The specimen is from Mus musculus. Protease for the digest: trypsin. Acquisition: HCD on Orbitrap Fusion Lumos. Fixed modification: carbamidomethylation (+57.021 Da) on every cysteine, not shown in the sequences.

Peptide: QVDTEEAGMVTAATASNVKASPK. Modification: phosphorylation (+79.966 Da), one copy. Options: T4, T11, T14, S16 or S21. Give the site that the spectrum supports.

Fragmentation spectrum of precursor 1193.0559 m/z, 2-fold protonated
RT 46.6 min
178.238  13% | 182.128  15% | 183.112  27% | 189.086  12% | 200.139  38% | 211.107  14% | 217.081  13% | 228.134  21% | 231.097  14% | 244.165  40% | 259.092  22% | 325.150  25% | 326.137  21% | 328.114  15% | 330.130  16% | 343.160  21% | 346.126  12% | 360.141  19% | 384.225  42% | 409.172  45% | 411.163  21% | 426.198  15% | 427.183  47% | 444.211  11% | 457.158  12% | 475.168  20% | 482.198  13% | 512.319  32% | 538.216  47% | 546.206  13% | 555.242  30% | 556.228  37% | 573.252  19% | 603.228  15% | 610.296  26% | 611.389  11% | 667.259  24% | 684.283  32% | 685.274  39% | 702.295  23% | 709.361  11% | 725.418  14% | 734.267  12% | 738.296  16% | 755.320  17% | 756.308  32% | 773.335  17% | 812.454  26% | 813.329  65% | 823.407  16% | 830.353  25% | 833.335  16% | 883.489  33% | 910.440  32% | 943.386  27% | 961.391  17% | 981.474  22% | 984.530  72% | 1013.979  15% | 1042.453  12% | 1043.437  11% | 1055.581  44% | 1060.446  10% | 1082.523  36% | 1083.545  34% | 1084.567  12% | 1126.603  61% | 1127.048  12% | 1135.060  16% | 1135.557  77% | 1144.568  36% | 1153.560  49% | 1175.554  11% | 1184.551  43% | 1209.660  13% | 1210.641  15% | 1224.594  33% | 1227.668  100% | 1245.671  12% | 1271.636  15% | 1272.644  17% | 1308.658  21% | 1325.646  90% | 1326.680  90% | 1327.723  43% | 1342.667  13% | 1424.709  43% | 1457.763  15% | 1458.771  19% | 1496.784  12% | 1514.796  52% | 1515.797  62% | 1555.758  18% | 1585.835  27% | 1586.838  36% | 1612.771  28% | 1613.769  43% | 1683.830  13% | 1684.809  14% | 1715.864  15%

The location is S21: QVDTEEAGMVTAATASNVKAS[+79.9663]PK. It is S21, and not S16, that fits y3 at 411.163, y5 at 610.296 and y7 at 823.407. The signal assigned to y5 at 610.296, y8 at 910.440 and y9 at 981.474 is compatible with S21 and not with T14. Placement on S21 fits y10 at 1082.523, y11 at 1153.560 and y12 at 1224.594; placement on T11 does not.

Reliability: 0.99
Peak labels: 1227.668 (y13-H3PO4), 1325.646 (y13), 1135.557 (y11-H2O), 813.329 (b8-NH3), 1515.797 (y16-H3PO4 isotope), 1514.796 (y16-H3PO4), 1153.560 (y11), 427.183 (b4-NH3), 1055.581 (y11-H3PO4), 1613.769 (y16 isotope), 1184.551 (parent-NH3++), 1424.709 (y14), 384.225 (y4-H3PO4), 244.165 (y2), 685.274 (b6-NH3), 200.139 (a2), 556.228 (b5-NH3), 1082.523 (y10), 1586.838 (y17-H3PO4 isotope), 1224.594 (y12), 883.489 (y9-H3PO4), 910.440 (y8), 512.319 (y5-H3PO4), 684.283 (b6-H2O), 756.308 (b7-NH3), 555.242 (b5-H2O), 1612.771 (y16), 1585.835 (y17-H3PO4), 943.386 (b9-H2O), 610.296 (y5), 812.454 (y8-H3PO4), 325.150 (b3-H2O), 830.353 (b8), 702.295 (b6), 259.092 (int EE), 981.474 (y9), 411.163 (y3), 228.134 (b2), 326.137 (b3-NH3), 343.160 (b3), 475.168 (int DTEE), 360.141 (int TEE), 1458.771 (y15-H3PO4 isotope), 573.252 (b5), 1555.758 (y15), 961.391 (b9), 773.335 (b7), 755.320 (b7-H2O), 330.130 (int EEA), 823.407 (y7), 1457.763 (y15-H3PO4), 426.198 (b4-H2O), 328.114 (int DTE-H2O), 231.097 (int TE), 211.107 (b2-NH3), 482.198 (y4), 1683.830 (y17), 217.081 (int DT), 1042.453 (b10-H2O), 346.126 (int DTE), 189.086 (int DT-CO), 611.389 (y6-H3PO4), 444.211 (b4), 1043.437 (b10-NH3), 709.361 (y6)